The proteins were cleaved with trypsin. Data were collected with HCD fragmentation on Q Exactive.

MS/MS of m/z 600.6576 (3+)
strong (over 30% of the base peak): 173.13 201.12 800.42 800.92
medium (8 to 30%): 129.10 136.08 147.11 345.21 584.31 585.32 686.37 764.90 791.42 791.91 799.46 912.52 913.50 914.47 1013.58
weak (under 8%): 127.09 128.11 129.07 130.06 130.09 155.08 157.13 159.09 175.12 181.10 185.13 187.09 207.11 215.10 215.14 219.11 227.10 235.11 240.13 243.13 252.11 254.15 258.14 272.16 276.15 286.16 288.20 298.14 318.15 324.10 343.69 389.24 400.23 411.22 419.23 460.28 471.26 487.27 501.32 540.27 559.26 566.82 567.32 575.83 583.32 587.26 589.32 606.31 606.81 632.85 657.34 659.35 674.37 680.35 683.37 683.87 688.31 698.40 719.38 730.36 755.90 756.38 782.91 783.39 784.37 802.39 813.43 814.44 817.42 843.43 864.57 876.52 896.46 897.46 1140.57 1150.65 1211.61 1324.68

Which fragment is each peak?
129.10 is y1-18, 130.06 is y2-17^2, 130.09 is y1-17, 136.08 is Y immonium, 147.11 is y1, 157.13 is a2, 185.13 is b2, 254.15 is b3-18, 258.14 is y2-18, 272.16 is b3, 276.15 is y2, 286.16 is y5-18^2, 298.14 is int(PEA), 343.69 is y6^2, 389.24 is y3, 400.23 is y7^2, 411.22 is int(LPEA), 460.28 is y4, 540.27 is int(PEALE), 566.82 is y10-18^2, 567.32 is y10-17^2, 575.83 is y10^2, 589.32 is y5, 632.85 is y11^2, 674.37 is y12-18^2, 683.37 is y12^2, 683.87 is y12^2 13C, 686.37 is y6, 755.90 is y13-18^2, 756.38 is y13-17^2, 764.90 is y13^2, 799.46 is y7, 1013.58 is y9, 1150.65 is y10

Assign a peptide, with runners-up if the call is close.
#1 ALSYTNHTLLPEALEK [near certain, 99%]

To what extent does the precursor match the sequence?
Error in ppm: +2.5 (calculated m/z 600.6561).

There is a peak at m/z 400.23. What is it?
Assignment for m/z 400.23: y7^2, i.e. the last 7 residues (LPEALEK), charge 2+.